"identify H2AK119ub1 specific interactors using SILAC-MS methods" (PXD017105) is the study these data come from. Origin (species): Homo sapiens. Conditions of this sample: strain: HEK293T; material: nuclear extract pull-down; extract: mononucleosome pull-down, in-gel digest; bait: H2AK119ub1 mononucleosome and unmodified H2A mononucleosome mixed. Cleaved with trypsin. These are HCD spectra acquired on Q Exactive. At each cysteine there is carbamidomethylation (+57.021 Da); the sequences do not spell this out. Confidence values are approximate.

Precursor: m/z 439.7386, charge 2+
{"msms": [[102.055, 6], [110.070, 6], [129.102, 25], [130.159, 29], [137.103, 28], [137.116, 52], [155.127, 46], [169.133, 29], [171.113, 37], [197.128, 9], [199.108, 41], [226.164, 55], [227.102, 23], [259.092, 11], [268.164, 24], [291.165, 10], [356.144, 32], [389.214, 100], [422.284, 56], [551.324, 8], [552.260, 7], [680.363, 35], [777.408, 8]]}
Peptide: TPEEPVAK(+8)
Estimated confidence: confident
Alternatives: none found
Modified residues: a heavy SILAC label on K8; Error: -1.1 ppm; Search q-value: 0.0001; Organism: Homo sapiens; Observed mass: 877.463 Da
Peak identities: 155.127 y1; 226.164 y2; 422.284 y4; 551.324 y5; 680.363 y6; 389.214 y7^2+; 199.108 b2; 137.116 y1-H2O; 171.113 a2; 169.133 int(PV-CO); 197.128 int(PV); 227.102 int(PE); 259.092 int(EE); 268.164 int(PVA); 356.144 int(PEE); 552.260 int(PEEPV); 102.055 immonium E